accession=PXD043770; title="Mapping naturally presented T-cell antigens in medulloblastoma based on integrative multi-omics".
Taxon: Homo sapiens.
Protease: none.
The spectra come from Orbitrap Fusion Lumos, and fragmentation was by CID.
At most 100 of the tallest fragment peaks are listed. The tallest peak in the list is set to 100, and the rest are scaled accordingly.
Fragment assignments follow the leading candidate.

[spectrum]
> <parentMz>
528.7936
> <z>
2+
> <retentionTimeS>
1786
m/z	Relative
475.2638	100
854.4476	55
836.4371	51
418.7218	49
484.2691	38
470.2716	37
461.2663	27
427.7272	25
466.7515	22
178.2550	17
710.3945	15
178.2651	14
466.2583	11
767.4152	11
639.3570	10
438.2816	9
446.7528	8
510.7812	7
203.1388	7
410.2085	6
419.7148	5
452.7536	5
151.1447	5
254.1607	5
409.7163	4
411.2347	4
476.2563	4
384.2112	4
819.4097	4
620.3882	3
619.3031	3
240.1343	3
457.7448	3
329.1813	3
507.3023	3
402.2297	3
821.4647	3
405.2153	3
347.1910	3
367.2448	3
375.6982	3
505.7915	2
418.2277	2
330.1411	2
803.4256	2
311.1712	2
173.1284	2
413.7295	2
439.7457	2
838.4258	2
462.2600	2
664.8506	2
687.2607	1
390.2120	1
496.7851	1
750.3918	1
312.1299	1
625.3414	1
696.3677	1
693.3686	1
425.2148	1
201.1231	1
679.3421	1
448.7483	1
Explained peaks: 173.1284 (int(SI-CO)) | 201.1231 (int(SI)) | 203.1388 (y2) | 254.1607 (b2) | 329.1813 (y4-H2O) | 330.1411 (int(SNAG)) | 347.1910 (y4) | 367.2448 (b3) | 375.6982 (b8-NH3^2+) | 384.2112 (b8^2+) | 418.2277 (y5) | 418.7218 (b9-H2O^2+) | 427.7272 (b9^2+) | 438.2816 (b4) | 475.2638 (b10-H2O^2+) | 484.2691 (b10^2+) | 507.3023 (b5-H2O) | 619.3031 (y7) | 639.3570 (b6) | 693.3686 (b7-NH3) | 710.3945 (b7) | 750.3918 (b8-NH3) | 767.4152 (b8) | 803.4256 (y9) | 836.4371 (b9-H2O) | 854.4476 (b9)
Shortlist:
1. PRIASNAGSIA 99%
Modified residues: none | Chemical formula: C44H77N15O15 | Precursor mass error: +0.3 ppm | Share of listed intensity explained: 65% | Bonds covered: 8 of 10 | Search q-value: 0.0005 | Species: Homo sapiens